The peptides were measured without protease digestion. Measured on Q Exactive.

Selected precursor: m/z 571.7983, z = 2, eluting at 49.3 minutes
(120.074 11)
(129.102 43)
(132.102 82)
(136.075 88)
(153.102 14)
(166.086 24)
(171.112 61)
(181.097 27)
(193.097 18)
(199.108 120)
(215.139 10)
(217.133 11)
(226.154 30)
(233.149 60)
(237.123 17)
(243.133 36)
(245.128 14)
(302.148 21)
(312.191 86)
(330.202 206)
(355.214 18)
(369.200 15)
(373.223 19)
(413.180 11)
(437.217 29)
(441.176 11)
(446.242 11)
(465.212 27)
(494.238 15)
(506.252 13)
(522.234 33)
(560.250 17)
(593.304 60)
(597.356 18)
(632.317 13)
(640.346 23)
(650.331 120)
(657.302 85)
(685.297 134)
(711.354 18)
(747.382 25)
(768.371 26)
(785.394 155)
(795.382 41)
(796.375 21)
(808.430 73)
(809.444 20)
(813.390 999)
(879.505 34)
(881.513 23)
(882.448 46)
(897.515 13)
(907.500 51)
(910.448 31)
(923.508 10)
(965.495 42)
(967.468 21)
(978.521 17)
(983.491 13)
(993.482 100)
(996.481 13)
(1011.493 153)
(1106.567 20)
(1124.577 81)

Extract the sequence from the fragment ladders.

With m/z 571.7983 and charge 2+, the precursor has a neutral mass of 1141.582 Da.

Reading from the C-terminal end, the y series starts at water plus a proton (19.018):
y1 132.102: +113.084 = L/I
y2 233.149: +101.047 = T
y3 330.202: +97.053 = P
Final y -> MH+: 812.39 = an unread stretch

b series, reading in from the N-terminus, initial value a proton (1.007):
b2 226.154: +225.147 = a gap that may be K + P (this step gives no order)
b3 373.223: +147.069 = F
b5 593.304: +220.081 = a gap that may be G + Y (this step gives no order)
b6 650.331: +57.027 = G
b7 813.390: +163.059 = Y
b8 910.448: +97.058 = P
b9 1011.493: +101.045 = T
MH+ - H2O - last b ion: 113.09 = L/I

These steps get as far as <gap 225.147>F<gap 220.081>GYPTL, leaving the gaps open. L stands for leucine or isoleucine, which have the same mass.

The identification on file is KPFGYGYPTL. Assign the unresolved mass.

Gap 225.147 -> KP (225.148)
Gap 220.081 -> GY (220.085)
Peptide mass: 1141.581 Da (calculated).

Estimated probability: 0.99
Ions assigned: 132.10 = y1, 136.08 = immonium Y, 171.11 = int PT-28, 181.10 = int PT-18, 199.11 = int PT, 215.14 = y2-18, 217.13 = int PF-28, 226.15 = b2, 233.15 = y2, 245.13 = int PF, 302.15 = int PFG, 312.19 = y3-18, 330.20 = y3, 355.21 = b3-18, 373.22 = b3, 441.18 = int GYGY, 465.21 = int PFGY, 506.25 = b9(2+), 522.23 = int PFGYG, 593.30 = b5, 632.32 = b6-18, 650.33 = b6, 685.30 = int PFGYGY, 785.39 = a7, 795.38 = b7-18, 796.38 = b7-17, 813.39 = b7, 882.45 = a8, 910.45 = b8, 983.49 = a9, 993.48 = b9-18, 996.48 = y9-18, 1011.49 = b9